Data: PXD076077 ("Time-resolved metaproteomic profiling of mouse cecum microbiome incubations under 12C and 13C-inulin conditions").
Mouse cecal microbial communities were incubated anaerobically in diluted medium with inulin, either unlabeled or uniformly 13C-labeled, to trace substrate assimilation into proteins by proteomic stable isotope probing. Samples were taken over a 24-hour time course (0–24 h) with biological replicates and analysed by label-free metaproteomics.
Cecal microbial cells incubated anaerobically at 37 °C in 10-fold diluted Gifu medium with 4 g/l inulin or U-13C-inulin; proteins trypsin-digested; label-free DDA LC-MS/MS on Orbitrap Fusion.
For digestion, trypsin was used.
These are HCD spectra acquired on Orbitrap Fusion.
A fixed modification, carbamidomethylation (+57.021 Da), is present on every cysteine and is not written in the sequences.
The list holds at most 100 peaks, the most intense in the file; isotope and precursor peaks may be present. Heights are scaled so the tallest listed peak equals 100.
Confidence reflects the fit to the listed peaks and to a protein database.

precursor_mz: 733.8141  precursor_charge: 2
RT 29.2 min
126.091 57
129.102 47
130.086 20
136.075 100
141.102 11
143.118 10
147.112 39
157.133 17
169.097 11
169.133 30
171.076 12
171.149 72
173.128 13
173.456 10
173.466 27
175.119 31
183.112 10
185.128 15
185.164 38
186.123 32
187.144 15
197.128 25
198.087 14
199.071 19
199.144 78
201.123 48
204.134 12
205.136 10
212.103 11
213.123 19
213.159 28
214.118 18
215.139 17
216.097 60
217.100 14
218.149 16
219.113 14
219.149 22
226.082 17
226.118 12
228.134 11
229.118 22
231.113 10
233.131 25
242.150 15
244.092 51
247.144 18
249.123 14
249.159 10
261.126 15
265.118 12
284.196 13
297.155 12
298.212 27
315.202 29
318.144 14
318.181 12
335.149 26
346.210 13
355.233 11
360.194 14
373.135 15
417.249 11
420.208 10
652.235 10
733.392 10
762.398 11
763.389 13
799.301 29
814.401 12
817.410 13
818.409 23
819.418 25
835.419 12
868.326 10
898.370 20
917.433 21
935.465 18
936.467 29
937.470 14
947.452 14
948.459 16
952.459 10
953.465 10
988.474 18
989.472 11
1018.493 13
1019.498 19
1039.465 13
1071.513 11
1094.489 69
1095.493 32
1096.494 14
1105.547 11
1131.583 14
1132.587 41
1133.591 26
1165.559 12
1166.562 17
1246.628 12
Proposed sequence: NEEPVVFDSDCR (confidence 99%)
Modified residues: only the fixed ones; Chemical formula: C60H91N17O24S; Calculated monoisotopic mass: 1465.6144 Da; Error: -0.5 ppm; Bonds covered: 7 of 11; Observed mass: 1465.614 Da; Order taken from the database: N1-E2, P4-V5, D8-D10
Annotation: y1 at 175.119; y2 at 335.149; y5 at 652.235; y6 at 799.301; y7 at 898.370; y9 at 1094.489; b2 at 244.092; b3 at 373.135; b2-H2O at 226.082; a2 at 216.097; a2 isotope at 217.100; y9 isotope at 1095.493; y9 2nd isotope at 1096.494